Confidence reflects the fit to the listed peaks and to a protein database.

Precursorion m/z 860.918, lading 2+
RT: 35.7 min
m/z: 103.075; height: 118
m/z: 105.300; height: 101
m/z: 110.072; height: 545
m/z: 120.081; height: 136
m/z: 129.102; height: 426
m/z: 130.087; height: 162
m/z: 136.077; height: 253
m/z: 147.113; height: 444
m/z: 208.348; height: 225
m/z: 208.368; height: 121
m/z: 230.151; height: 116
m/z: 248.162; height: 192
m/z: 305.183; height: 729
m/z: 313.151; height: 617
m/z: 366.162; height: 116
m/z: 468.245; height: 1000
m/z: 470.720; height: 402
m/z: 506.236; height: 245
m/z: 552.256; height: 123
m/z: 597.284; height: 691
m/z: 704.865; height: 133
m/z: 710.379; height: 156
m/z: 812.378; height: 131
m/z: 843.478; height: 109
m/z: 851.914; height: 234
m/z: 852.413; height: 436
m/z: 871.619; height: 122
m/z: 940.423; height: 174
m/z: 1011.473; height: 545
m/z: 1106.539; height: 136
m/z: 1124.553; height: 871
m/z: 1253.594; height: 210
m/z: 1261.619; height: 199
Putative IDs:
  [+26.0157]-QGTFHSQQALEYGTK (80%)
Observed mass: 1719.821 Da
Peak labels:
| m/z | ion |
|---|---|
| 110.072 | imm. H |
| 120.081 | imm. F |
| 129.102 | y1-18 |
| 130.087 | y1-17 |
| 136.077 | imm. Y |
| 147.113 | y1 |
| 230.151 | y2-18 |
| 248.162 | y2 |
| 305.183 | y3 |
| 313.151 | b3 |
| 468.245 | y4 |
| 470.720 | b8^2+ |
| 506.236 | b9^2+ |
| 597.284 | b5 |
| 710.379 | y6 |
| 812.378 | b7 |
| 851.914 | precursor-18^2+ |
| 852.413 | precursor-17^2+ |
| 940.423 | b8 |
| 1011.473 | b9 |
| 1106.539 | b10-18 |
| 1124.553 | b10 |
| 1253.594 | b11 |
| 1261.619 | y11 |

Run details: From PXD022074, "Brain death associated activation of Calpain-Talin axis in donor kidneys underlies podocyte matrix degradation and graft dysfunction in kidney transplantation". Sample origin: Homo sapiens. The sample: run type: fraction series; material: kidney cortex biopsy, pooled; fraction: gel slice 17. The digest was prepared with trypsin. These spectra were measured on Q Exactive HF.